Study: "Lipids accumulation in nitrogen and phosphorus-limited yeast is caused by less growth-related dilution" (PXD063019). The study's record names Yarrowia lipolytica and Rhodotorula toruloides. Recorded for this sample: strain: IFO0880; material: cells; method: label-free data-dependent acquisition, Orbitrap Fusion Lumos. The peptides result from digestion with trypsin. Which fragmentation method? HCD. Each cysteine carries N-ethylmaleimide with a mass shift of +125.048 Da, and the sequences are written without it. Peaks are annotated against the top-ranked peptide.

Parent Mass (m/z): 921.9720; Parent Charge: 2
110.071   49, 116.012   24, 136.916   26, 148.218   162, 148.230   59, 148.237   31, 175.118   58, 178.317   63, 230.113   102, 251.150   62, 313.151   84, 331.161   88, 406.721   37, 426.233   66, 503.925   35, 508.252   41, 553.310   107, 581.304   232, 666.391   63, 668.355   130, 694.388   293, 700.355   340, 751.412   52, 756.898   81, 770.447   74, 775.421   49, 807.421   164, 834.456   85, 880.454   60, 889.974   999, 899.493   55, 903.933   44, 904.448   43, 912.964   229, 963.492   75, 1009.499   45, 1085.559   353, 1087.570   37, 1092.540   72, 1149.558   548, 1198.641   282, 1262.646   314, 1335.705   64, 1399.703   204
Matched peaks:
y(1) +R: 175.118
y(8): 834.456
y(9) +E: 963.492
y(10) +E: 1092.540
y(11) +G: 1149.558
y(12) +L: 1262.646
y(13) +H: 1399.703
y(13)++: 700.355
y(14)++ +L: 756.898
y(15)++ +T: 807.421
b(2) +TQ: 230.113
b(3) +T: 331.161
b(5) +LH: 581.304
b(6) +L: 694.388
b(7) +G: 751.412
b(8) +E: 880.454
b(9) +E: 1009.499
y(9)-CH4SO: 899.493
y(11)-CH4SO: 1085.559
y(12)-CH4SO: 1198.641
y(13)-CH4SO: 1335.705
y(13)-CH4SO++: 668.355
y(15)-CH4SO++: 775.421
b(3)-H2O: 313.151
b(4)-H2O: 426.233
a(5): 553.310
a(6): 666.391
prec-CH4SO++: 889.974
prec-H2O++: 912.964
int(LH): 251.150
Imm-H: 110.071
Possible peptides: {"TQTLHLGEEGGTIM[+15.9949]IAR": 0.99}
Mods: oxidation on M14 | Molecular formula: C77H131N23O27S | Cleavages seen: 9 of 16 | Neutral mass: 1841.929 Da